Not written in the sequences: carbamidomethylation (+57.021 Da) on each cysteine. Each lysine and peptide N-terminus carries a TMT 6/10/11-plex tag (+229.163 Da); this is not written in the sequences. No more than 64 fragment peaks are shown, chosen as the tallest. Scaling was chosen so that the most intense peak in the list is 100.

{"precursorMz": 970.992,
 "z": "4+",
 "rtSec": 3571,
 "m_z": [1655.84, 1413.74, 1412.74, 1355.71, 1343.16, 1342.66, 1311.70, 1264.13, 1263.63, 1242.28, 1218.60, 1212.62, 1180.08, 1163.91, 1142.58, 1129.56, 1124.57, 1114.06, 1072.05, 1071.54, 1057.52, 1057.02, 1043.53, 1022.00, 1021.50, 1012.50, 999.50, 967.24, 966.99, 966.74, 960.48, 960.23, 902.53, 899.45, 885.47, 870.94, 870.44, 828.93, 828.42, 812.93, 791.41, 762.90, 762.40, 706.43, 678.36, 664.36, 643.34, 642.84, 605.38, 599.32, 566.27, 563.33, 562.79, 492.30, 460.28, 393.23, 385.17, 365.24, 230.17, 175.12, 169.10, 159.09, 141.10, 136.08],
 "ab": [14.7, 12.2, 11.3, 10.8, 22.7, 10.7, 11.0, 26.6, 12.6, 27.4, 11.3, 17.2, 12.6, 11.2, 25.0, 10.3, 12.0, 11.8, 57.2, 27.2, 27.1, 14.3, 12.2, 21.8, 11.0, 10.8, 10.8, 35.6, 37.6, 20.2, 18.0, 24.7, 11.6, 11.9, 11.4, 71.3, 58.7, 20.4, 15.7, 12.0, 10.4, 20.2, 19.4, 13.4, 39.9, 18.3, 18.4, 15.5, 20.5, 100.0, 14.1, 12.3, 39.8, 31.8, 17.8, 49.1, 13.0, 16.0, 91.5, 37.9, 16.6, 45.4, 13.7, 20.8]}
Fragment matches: 175.12 y1 +R, 566.27 y4 +NNY, 1212.62 y7 +AW[+31.9898]K, 1311.70 y8 +V, 1412.74 y9 +T, 1655.84 y11 +GW, 828.42 y11^2+, 1071.54 y17^2+, 1263.63 y21^2+, 1342.66 y23^2+ +SA, 393.23 b1 +Y, 492.30 b2 +V, 605.38 b3 +L, 706.43 b4 +T, 460.28 b6^2+ +GR, 599.32 b8^2+ +YD, 642.84 b9^2+ +S, 1355.71 b10 +A, 678.36 b10^2+, 762.40 b12^2+ +PA, 812.93 b13^2+ +T, 870.44 b14^2+ +D, 1021.50 b18^2+, 1057.02 b19^2+ +A, 1124.57 y6-NH3, 562.79 y6-NH3^2+, 791.41 y10-NH3^2+, 902.53 b6-NH3, 1012.50 b18-H2O^2+, 365.24 a1, 966.74 p-NH3^4+, 141.10 int. AP-CO, 169.10 int. AP, 385.17 int. PATD, 136.08 imm Y, 159.09 imm W, 230.17 whole tag, 643.34 b9^2+ isotope, 762.90 b12^2+ isotope, 828.93 y11^2+ isotope, 870.94 b14^2+ isotope, 966.99 p-NH3^4+ isotope, 967.24 p-NH3^4+ 2nd isotope, 1022.00 b18^2+ isotope, 1057.52 b19^2+ isotope, 1072.05 y17^2+ isotope, 1264.13 y21^2+ isotope, 1343.16 y23^2+ isotope, 1413.74 y9 isotope
ID: YVLTGRYDSAPATDGSGTALGWTVAW[+31.9898]KNNYR (90%)
Elemental formula: C168[13C]8H264N44[15N]2O53 | Bond coverage: 19 of 30 | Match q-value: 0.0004 | Measured neutral mass: 3879.939 Da

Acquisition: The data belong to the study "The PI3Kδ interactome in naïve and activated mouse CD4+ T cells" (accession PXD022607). Sample: Mus musculus. The proteins were cleaved with trypsin. Mass spectrometer: Q Exactive Plus. Fragmentation method: HCD.